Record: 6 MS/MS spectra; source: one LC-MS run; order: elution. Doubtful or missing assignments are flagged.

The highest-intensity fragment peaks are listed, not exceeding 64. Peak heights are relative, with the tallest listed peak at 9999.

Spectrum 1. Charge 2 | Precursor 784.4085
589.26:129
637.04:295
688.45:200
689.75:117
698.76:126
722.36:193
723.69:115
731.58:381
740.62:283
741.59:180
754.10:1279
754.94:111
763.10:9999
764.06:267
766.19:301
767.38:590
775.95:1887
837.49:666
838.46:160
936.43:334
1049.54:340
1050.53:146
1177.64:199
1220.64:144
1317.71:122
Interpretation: none found

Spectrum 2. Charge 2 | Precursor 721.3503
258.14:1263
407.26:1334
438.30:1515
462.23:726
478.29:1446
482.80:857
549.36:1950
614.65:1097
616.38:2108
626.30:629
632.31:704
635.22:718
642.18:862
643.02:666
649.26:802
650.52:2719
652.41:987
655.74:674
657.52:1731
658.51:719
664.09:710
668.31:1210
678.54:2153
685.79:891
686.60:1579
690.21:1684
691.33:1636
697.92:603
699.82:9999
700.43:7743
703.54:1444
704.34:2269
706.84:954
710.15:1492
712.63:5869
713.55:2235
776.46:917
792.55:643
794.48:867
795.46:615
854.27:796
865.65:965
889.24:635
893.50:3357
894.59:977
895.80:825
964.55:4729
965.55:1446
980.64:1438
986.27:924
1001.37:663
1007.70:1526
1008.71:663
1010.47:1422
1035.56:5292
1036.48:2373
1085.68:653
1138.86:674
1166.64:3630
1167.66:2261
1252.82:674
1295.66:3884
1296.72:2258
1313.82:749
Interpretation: [+43.0058]-VYRGMGSVAAMEK (confidence 80%); alternatively another sequence or form (confidence 20%)
Fragment assignments:
258.14:1263 [y2-H2O]
407.26:1334 [y3]
438.30:1515 [?]
462.23:726 [?]
478.29:1446 [y4]
482.80:857 [?]
549.36:1950 [y5]
614.65:1097 [?]
616.38:2108 [?]
626.30:629 [?]
632.31:704 [b5-H2O]
635.22:718 [?]
642.18:862 [?]
643.02:666 [?]
649.26:802 [?]
650.52:2719 [b5 or y12++]
652.41:987 [?]
655.74:674 [?]
657.52:1731 [?]
658.51:719 [?]
664.09:710 [?]
668.31:1210 [?]
678.54:2153 [?]
685.79:891 [?]
686.60:1579 [?]
690.21:1684 [?]
691.33:1636 [?]
697.92:603 [?]
699.82:9999 [?]
700.43:7743 [?]
703.54:1444 [?]
704.34:2269 [?]
706.84:954 [?]
710.15:1492 [?]
712.63:5869 [p-H2O++]
713.55:2235 [?]
776.46:917 [b7-H2O]
792.55:643 [y8]
794.48:867 [b7]
795.46:615 [?]
854.27:796 [?]
865.65:965 [?]
889.24:635 [?]
893.50:3357 [b8]
894.59:977 [b8 iso1]
895.80:825 [?]
964.55:4729 [b9]
965.55:1446 [b9 iso1]
980.64:1438 [y10]
986.27:924 [?]
1001.37:663 [?]
1007.70:1526 [?]
1008.71:663 [?]
1010.47:1422 [?]
1035.56:5292 [b10]
1036.48:2373 [b10 iso1]
1085.68:653 [?]
1138.86:674 [?]
1166.64:3630 [b11]
1167.66:2261 [b11 iso1]
1252.82:674 [?]
1295.66:3884 [b12]
1296.72:2258 [b12 iso1]
1313.82:749 [?]

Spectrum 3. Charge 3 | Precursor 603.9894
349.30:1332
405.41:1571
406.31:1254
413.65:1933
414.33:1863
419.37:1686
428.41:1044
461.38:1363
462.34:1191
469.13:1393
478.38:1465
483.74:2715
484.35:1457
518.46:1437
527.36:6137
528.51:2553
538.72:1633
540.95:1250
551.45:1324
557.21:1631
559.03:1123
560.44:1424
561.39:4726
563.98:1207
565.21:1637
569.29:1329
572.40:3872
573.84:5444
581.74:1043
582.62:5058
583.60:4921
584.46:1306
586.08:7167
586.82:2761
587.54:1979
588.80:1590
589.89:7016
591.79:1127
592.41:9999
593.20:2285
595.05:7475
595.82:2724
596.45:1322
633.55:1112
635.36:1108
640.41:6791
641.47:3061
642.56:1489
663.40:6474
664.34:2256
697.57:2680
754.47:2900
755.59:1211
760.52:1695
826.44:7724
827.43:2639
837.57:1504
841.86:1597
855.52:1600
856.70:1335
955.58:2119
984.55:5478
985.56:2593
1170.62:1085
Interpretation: [+43.0058]-RTILIGGTEYAGEMKK (confidence 50%); alternatively another sequence or form (confidence 50%)
Fragment assignments:
349.30:1332 [b6++]
405.41:1571 [?]
406.31:1254 [y3]
413.65:1933 [?]
414.33:1863 [b3]
419.37:1686 [b8-H2O++]
428.41:1044 [b8++]
461.38:1363 [?]
462.34:1191 [?]
469.13:1393 [?]
478.38:1465 [y8++]
483.74:2715 [?]
484.35:1457 [?]
518.46:1437 [?]
527.36:6137 [b4]
528.51:2553 [b4 iso1]
538.72:1633 [?]
540.95:1250 [?]
551.45:1324 [?]
557.21:1631 [y10++]
559.03:1123 [?]
560.44:1424 [?]
561.39:4726 [?]
563.98:1207 [?]
565.21:1637 [?]
569.29:1329 [?]
572.40:3872 [?]
573.84:5444 [?]
581.74:1043 [?]
582.62:5058 [?]
583.60:4921 [?]
584.46:1306 [?]
586.08:7167 [y11++]
586.82:2761 [?]
587.54:1979 [?]
588.80:1590 [?]
589.89:7016 [?]
591.79:1127 [?]
592.41:9999 [y5]
593.20:2285 [?]
595.05:7475 [?]
595.82:2724 [?]
596.45:1322 [?]
633.55:1112 [?]
635.36:1108 [?]
640.41:6791 [b5]
641.47:3061 [b5 iso1]
642.56:1489 [?]
663.40:6474 [y6]
664.34:2256 [y6 iso1]
697.57:2680 [b6]
754.47:2900 [b7]
755.59:1211 [?]
760.52:1695 [?]
826.44:7724 [y7]
827.43:2639 [y7 iso1]
837.57:1504 [?]
841.86:1597 [?]
855.52:1600 [b8]
856.70:1335 [?]
955.58:2119 [y8]
984.55:5478 [b9]
985.56:2593 [b9 iso1]
1170.62:1085 [y11]

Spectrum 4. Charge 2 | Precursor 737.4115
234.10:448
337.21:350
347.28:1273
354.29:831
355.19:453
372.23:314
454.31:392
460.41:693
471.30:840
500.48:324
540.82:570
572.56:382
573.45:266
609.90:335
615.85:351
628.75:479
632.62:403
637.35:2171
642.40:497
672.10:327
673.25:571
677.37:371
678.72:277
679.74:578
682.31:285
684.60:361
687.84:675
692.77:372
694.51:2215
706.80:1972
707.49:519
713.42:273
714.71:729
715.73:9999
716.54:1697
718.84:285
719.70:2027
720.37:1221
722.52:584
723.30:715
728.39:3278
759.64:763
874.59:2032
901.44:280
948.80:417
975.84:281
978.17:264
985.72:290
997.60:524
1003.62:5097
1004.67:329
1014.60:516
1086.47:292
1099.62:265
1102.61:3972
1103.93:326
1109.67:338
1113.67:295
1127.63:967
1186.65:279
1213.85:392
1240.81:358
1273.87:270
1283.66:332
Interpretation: VTK[+43.0058]VEDDALILSK (confidence 90%)
Mods: carbamylation on K3 | Matched intensity: 44% | Order not shown by the fragments: V1-T2, D7-A8, S12-K13
Fragment assignments:
234.10:448 [y2]
337.21:350 [?]
347.28:1273 [y3]
354.29:831 [b3-H2O]
355.19:453 [?]
372.23:314 [b3]
454.31:392 [b4-NH3]
460.41:693 [y4]
471.30:840 [b4]
500.48:324 [?]
540.82:570 [?]
572.56:382 [?]
573.45:266 [y5]
609.90:335 [?]
615.85:351 [?]
628.75:479 [?]
632.62:403 [?]
637.35:2171 [y11++]
642.40:497 [?]
672.10:327 [?]
673.25:571 [?]
677.37:371 [?]
678.72:277 [?]
679.74:578 [?]
682.31:285 [?]
684.60:361 [?]
687.84:675 [?]
692.77:372 [?]
694.51:2215 [?]
706.80:1972 [?]
707.49:519 [?]
713.42:273 [?]
714.71:729 [?]
715.73:9999 [?]
716.54:1697 [?]
718.84:285 [?]
719.70:2027 [?]
720.37:1221 [?]
722.52:584 [?]
723.30:715 [?]
728.39:3278 [p-H2O++]
759.64:763 [y7]
874.59:2032 [y8]
901.44:280 [b8]
948.80:417 [?]
975.84:281 [?]
978.17:264 [?]
985.72:290 [?]
997.60:524 [b9-NH3]
1003.62:5097 [y9]
1004.67:329 [y9 iso1]
1014.60:516 [b9]
1086.47:292 [?]
1099.62:265 [?]
1102.61:3972 [y10]
1103.93:326 [?]
1109.67:338 [b10-H2O]
1113.67:295 [?]
1127.63:967 [b10]
1186.65:279 [?]
1213.85:392 [?]
1240.81:358 [b11]
1273.87:270 [y11]
1283.66:332 [?]

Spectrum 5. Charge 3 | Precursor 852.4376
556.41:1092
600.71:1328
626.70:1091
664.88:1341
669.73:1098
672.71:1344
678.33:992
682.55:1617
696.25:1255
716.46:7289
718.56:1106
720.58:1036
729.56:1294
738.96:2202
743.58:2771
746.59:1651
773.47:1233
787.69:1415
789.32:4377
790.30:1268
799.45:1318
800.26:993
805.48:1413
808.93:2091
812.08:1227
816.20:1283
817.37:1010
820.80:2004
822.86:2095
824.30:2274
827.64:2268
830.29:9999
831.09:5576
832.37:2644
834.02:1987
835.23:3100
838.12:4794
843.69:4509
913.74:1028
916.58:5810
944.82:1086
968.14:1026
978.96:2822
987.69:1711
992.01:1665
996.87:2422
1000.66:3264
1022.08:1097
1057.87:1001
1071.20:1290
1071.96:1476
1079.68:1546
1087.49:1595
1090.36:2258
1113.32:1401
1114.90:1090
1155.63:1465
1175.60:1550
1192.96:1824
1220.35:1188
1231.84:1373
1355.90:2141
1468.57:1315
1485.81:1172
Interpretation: YSSFAPVNNVIYIK[+43.0058]AEPTEELK (confidence 40%); alternatively another sequence or form (confidence 60%)
Fragment assignments:
556.41:1092 [b5]
600.71:1328 [?]
626.70:1091 [?]
664.88:1341 [?]
669.73:1098 [?]
672.71:1344 [?]
678.33:992 [?]
682.55:1617 [y11++]
696.25:1255 [?]
716.46:7289 [y6]
718.56:1106 [?]
720.58:1036 [?]
729.56:1294 [?]
738.96:2202 [y12++]
743.58:2771 [?]
746.59:1651 [?]
773.47:1233 [?]
787.69:1415 [?]
789.32:4377 [?]
790.30:1268 [?]
799.45:1318 [?]
800.26:993 [?]
805.48:1413 [?]
808.93:2091 [?]
812.08:1227 [?]
816.20:1283 [?]
817.37:1010 [?]
820.80:2004 [b14++]
822.86:2095 [?]
824.30:2274 [?]
827.64:2268 [y7-H2O]
830.29:9999 [?]
831.09:5576 [?]
832.37:2644 [?]
834.02:1987 [?]
835.23:3100 [?]
838.12:4794 [?]
843.69:4509 [?]
913.74:1028 [?]
916.58:5810 [y8]
944.82:1086 [?]
968.14:1026 [?]
978.96:2822 [?]
987.69:1711 [?]
992.01:1665 [?]
996.87:2422 [?]
1000.66:3264 [y17++]
1022.08:1097 [?]
1057.87:1001 [?]
1071.20:1290 [?]
1071.96:1476 [?]
1079.68:1546 [b10]
1087.49:1595 [?]
1090.36:2258 [?]
1113.32:1401 [?]
1114.90:1090 [?]
1155.63:1465 [?]
1175.60:1550 [?]
1192.96:1824 [?]
1220.35:1188 [?]
1231.84:1373 [?]
1355.90:2141 [b12]
1468.57:1315 [?]
1485.81:1172 [?]

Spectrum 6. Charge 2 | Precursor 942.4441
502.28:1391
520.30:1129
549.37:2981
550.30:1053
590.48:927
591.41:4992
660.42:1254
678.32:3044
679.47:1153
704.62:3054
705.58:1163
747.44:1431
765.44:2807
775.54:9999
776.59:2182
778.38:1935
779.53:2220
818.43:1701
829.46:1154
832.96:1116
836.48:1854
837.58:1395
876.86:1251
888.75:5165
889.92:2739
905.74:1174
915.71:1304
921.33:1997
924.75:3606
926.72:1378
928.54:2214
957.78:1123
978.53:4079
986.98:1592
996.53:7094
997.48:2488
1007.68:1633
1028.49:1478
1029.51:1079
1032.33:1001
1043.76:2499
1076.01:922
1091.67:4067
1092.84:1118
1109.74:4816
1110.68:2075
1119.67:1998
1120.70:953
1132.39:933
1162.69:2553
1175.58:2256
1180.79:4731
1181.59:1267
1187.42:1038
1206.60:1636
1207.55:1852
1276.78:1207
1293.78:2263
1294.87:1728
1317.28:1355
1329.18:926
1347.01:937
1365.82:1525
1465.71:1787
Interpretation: [+43.0058]-LYSIALAIC[+57.0215]ASEEYTH (confidence 90%)
Mods: carbamylation on the N-terminus and carbamidomethylation on C9 | Matched intensity: 57% | Order not shown by the fragments: L1-I4, E13-H16
Fragment assignments:
502.28:1391 [b4-H2O]
520.30:1129 [b4]
549.37:2981 [y4]
550.30:1053 [y4 iso1]
590.48:927 [?]
591.41:4992 [b5]
660.42:1254 [y5-H2O]
678.32:3044 [y5]
679.47:1153 [y5 iso1]
704.62:3054 [b6]
705.58:1163 [b6 iso1]
747.44:1431 [y6-H2O or a7]
765.44:2807 [y6]
775.54:9999 [b7]
776.59:2182 [b7 iso1]
778.38:1935 [?]
779.53:2220 [?]
818.43:1701 [y7-H2O]
829.46:1154 [?]
832.96:1116 [?]
836.48:1854 [y7]
837.58:1395 [?]
876.86:1251 [?]
888.75:5165 [b8]
889.92:2739 [b8 iso1]
905.74:1174 [?]
915.71:1304 [?]
921.33:1997 [?]
924.75:3606 [?]
926.72:1378 [?]
928.54:2214 [?]
957.78:1123 [?]
978.53:4079 [?]
986.98:1592 [?]
996.53:7094 [y8]
997.48:2488 [y8 iso1]
1007.68:1633 [?]
1028.49:1478 [?]
1029.51:1079 [?]
1032.33:1001 [?]
1043.76:2499 [?]
1076.01:922 [?]
1091.67:4067 [?]
1092.84:1118 [?]
1109.74:4816 [y9]
1110.68:2075 [y9 iso1]
1119.67:1998 [b10]
1120.70:953 [b10 iso1]
1132.39:933 [?]
1162.69:2553 [?]
1175.58:2256 [?]
1180.79:4731 [y10]
1181.59:1267 [?]
1187.42:1038 [?]
1206.60:1636 [b11]
1207.55:1852 [?]
1276.78:1207 [?]
1293.78:2263 [y11]
1294.87:1728 [y11 iso1]
1317.28:1355 [?]
1329.18:926 [?]
1347.01:937 [?]
1365.82:1525 [?]
1465.71:1787 [?]

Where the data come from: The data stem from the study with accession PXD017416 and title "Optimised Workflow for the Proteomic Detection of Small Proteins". Derived from Bacillus subtilis subsp. subtilis str. 168. Protein digestion was performed with trypsin. Fragmented using CID. The fragment scans are low resolution (about ±0.5 m/z).